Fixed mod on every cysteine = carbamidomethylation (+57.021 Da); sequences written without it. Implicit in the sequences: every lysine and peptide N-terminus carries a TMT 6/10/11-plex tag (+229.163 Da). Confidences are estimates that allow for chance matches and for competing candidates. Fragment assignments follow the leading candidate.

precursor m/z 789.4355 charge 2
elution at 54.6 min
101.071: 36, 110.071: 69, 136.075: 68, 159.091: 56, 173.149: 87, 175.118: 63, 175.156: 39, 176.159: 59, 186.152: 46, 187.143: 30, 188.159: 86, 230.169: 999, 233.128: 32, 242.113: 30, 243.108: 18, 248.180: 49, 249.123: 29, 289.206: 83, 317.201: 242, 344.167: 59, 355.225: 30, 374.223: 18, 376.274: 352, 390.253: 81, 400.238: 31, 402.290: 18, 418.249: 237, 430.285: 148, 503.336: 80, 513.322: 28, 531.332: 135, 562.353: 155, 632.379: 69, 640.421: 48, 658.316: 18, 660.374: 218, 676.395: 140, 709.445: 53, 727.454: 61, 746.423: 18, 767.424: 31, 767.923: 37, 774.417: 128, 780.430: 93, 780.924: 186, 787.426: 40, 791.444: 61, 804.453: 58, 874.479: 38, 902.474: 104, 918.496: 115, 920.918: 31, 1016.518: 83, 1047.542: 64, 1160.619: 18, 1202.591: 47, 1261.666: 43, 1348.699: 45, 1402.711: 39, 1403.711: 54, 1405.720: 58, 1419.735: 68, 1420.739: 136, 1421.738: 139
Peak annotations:
101.071  imm. Q
159.091  imm. W
230.169  whole tag
243.108  internal NQ
289.206  a1
317.201  b1
376.274  y1
390.253  a2
400.238  b2-H2O
418.249  b2
503.336  a3
513.322  b3-H2O
531.332  b3
562.353  y2
632.379  a4
660.374  b4
676.395  y3
746.423  a5
774.417  b5
780.430  p-H2O++
780.924  p-NH3++
787.426  y4-NH3
804.453  y4
874.479  a6
902.474  b6
918.496  y5
1016.518  b7
1047.542  y6
1160.619  y7
1202.591  b8
1261.666  y8
ID: STLENQNWK (firm, 99%)
PTMs: only the fixed ones | Elemental formula: C64[13C]8H114N16[15N]2O21 | Mass error: -3.2 ppm | Intensity explained: 68% | Cleavages seen: 8 of 8 | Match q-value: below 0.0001 | Order taken from the database: none

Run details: Source organism: Mus musculus. Sample details: material: CD4+ T cell blasts; extract: streptavidin affinity purification; mixed: p110δ-AviTag vs control pull-down, unstimulated vs TCR-stimulated. Digestion protease: trypsin. Run on Q Exactive Plus, fragmented with HCD.